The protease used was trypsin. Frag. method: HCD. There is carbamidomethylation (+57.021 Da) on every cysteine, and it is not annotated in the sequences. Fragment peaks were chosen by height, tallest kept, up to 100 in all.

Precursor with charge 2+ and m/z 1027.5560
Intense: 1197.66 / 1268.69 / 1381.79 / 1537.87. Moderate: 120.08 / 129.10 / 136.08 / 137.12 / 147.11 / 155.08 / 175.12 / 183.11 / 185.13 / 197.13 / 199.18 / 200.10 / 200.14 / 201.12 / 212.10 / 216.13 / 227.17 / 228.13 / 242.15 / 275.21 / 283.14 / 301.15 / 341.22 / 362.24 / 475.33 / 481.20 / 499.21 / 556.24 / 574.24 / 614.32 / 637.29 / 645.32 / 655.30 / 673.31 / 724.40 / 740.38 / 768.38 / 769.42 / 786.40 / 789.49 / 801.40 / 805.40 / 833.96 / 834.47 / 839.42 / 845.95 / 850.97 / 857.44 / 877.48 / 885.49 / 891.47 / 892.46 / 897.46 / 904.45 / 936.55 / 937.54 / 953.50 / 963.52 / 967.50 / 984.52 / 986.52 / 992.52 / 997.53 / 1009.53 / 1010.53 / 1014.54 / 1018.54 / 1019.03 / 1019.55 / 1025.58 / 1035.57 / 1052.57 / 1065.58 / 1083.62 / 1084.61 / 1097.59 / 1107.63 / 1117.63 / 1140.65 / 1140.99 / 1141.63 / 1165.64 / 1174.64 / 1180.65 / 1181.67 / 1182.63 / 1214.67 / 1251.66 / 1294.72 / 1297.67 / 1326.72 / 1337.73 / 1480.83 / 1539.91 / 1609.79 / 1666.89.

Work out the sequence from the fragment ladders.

The 2+ precursor at m/z 1027.5560 corresponds to a neutral mass of 2053.097 Da.

y ladder, starting at 19.018 for water plus a proton, read from the C-terminus:
y1 147.11: +128.09 = K
y2 275.21: +128.10 = K
y3 362.24: +87.03 = S
y4 475.33: +113.09 = L/I
y ion 789.49: +314.16 = a gap that may be K + W (this step gives no order)
y ion 936.55: +147.06 = F
y ion 1083.62: +147.07 = F
y ion 1197.66: +114.04 = N
y ion 1268.69: +71.03 = A
y ion 1381.79: +113.10 = L/I
y ion 1537.87: +156.08 = a gap that may be G + V (this step gives no order)
The whole peptide (MH+) lies 516.23 above the last y ion, matching residues left unassigned

b series, read from the N-terminus, starting from a proton (1.007):
b ion 200.10: +199.09 = a gap that may be A + Q (this step gives no order)
b ion 301.15: +101.05 = T
b ion 574.24: +273.09 = residues left unassigned
b ion 673.31: +99.07 = V
b ion 786.40: +113.09 = L/I
b ion 857.44: +71.04 = A

The complement of y 1537.87 lies 216.09 from b 301.15: a gap that may be D + T, or E + S (this step gives no order)
The complement of y 1537.87 lies 57.00 from b 574.24: G

Together the steps give (199.09 Da)T(216.09 Da)GVLANFF(314.16 Da)LSKK, with each open stretch written as its mass. I and L are not distinguished.

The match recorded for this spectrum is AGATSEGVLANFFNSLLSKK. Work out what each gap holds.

AGA accounts for the 199.09 gap (calc. 199.096).
SE accounts for the 216.09 gap (calc. 216.075).
NSL accounts for the 314.16 gap (calc. 314.159).
Its calculated mass is 2053.084 Da, and the precursor gives 2053.097.

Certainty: almost certain, 99%
Assigned peaks: 120.08 [imm(F)], 129.10 [y1-H2O], 147.11 [y1], 183.11 [SL-H2O internal], 185.13 [LA internal], 199.18 [LL-CO internal], 200.10 [b3], 201.12 [SL internal], 216.13 [SK internal], 227.17 [LL internal], 275.21 [y2], 283.14 [b4-H2O], 301.15 [b4], 341.22 [GVLA internal], 362.24 [y3], 475.33 [y4], 499.21 [b6-H2O], 556.24 [b7-H2O], 574.24 [b7], 645.32 [a8], 655.30 [b8-H2O], 673.31 [b8], 768.38 [b9-H2O], 786.40 [b9], 789.49 [y7], 833.96 [y15^2+], 839.42 [b10-H2O], 857.44 [b10], 877.48 [y16^2+], 936.55 [y8], 963.52 [y18^2+], 1018.54 [precursor-H2O^2+], 1019.03 [precursor-NH3^2+], 1083.62 [y9], 1180.65 [y10-NH3], 1197.66 [y10], 1251.66 [y11-NH3], 1268.69 [y11], 1381.79 [y12], 1480.83 [y13], 1537.87 [y14], 1666.89 [y15]